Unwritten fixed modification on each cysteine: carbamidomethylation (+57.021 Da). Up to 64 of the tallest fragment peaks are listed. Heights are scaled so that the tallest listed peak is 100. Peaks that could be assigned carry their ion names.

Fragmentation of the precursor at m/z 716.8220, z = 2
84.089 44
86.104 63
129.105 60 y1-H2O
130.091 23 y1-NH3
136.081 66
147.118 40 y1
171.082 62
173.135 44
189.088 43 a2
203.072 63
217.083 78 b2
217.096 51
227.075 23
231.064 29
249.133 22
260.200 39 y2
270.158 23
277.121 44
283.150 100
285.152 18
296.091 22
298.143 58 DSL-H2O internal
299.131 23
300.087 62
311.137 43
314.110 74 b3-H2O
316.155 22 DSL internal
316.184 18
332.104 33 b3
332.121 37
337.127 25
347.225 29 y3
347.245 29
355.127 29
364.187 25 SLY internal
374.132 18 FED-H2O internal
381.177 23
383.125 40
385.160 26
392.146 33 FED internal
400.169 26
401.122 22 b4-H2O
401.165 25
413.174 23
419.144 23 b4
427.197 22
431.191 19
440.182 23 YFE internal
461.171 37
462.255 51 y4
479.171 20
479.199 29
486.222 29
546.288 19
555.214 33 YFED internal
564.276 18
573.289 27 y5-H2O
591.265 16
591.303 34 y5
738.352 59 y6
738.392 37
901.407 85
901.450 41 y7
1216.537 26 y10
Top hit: TDDSLYFEDSLK
Chance of being right: 0.99
Formula: C63H93N13O25 | Calculated monoisotopic mass: 1431.6406 Da | Share of listed intensity explained: 39% | Backbone bonds with an ion: 10 of 11 | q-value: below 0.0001 | Residues the ladder does not order: T1-D2

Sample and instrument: Experimental condition: organism: Helicobacter pylori. The protein sample was treated with trypsin for digestion.